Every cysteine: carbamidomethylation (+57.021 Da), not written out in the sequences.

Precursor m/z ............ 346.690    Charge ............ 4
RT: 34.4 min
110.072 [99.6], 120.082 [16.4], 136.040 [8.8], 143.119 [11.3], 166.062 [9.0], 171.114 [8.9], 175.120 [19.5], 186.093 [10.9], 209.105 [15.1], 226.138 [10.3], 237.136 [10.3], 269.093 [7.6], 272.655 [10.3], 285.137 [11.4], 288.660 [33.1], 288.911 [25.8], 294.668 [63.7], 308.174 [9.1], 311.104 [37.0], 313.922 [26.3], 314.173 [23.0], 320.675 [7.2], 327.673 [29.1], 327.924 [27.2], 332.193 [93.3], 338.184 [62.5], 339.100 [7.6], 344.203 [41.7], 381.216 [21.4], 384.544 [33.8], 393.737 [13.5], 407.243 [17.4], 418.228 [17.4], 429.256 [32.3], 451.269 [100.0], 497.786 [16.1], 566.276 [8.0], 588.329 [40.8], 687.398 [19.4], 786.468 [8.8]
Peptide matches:
  NQFHAVVHLYR, 99%
PTMs: none | Calculated mass: 1382.7208 Da | Explained intensity: 70% | Bonds covered: 9 of 10 | Protein match: Butyrophilin-like protein 3 (BTNL3, Q6UXE8) | Position in protein: 58-68 | Protein's organism: Homo sapiens | Observed mass: 1382.731 Da | Order not shown by the fragments: N1-Q2
Marked peaks: 175.120 y1, 338.184 y2, 451.269 y3, 226.138 y3^2, 588.329 y4, 294.668 y4^2, 687.398 y5, 344.203 y5^2, 786.468 y6, 393.737 y6^2, 429.256 y7^2, 497.786 y8^2, 332.193 y8^3, 381.216 y9^3, 143.119 internal AV-CO, 171.114 internal AV, 209.105 internal HA, 237.136 internal VH, 285.137 internal FH, 308.174 internal HAV, 407.243 internal HAVV, 110.072 imm(H), 120.082 imm(F)

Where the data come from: The sample was taken from Homo sapiens. Peptides were produced with trypsin as the protease. Tandem mass spectra were obtained by HCD.